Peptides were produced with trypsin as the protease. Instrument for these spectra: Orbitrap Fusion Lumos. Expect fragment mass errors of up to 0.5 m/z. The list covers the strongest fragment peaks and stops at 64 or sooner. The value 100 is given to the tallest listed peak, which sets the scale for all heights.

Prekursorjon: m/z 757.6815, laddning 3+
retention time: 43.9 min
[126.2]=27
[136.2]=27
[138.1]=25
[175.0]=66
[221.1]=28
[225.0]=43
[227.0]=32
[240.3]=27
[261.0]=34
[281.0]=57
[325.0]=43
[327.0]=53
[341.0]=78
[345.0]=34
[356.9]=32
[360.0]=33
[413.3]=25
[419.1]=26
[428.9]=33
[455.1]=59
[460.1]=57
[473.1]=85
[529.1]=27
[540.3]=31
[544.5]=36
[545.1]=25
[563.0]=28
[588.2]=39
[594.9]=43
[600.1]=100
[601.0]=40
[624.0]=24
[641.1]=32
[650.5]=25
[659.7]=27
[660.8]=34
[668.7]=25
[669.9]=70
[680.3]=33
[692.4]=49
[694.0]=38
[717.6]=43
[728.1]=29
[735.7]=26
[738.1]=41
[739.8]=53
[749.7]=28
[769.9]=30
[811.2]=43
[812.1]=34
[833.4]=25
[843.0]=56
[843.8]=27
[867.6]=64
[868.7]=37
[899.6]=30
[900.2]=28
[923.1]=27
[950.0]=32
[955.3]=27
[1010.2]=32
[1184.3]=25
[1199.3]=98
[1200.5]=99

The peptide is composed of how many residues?
Length: 19 residues.

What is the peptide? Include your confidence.
ESQQLM(ox)DSHPEQKEDIGQR [99%]

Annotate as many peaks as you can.
175.0: y1
345.0: b3
360.0: y3
455.1: b4-H2O or y4-H2O
473.1: y4 or b4
588.2: y5
659.7: y11-H2O++
668.7: y11++
769.9: y13++
833.4: b14-H2O++
899.6: b15++ or y15++
1199.3: y10

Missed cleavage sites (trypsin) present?
The missed-cleavage count is 1, with no cut after K13.

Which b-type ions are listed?
b3.

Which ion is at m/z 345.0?
That's b3 at m/z 345.0, in other words the first 3 residues (ESQ), charge 1+.

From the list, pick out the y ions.
y1, y3, y5, y10, y11 and y13.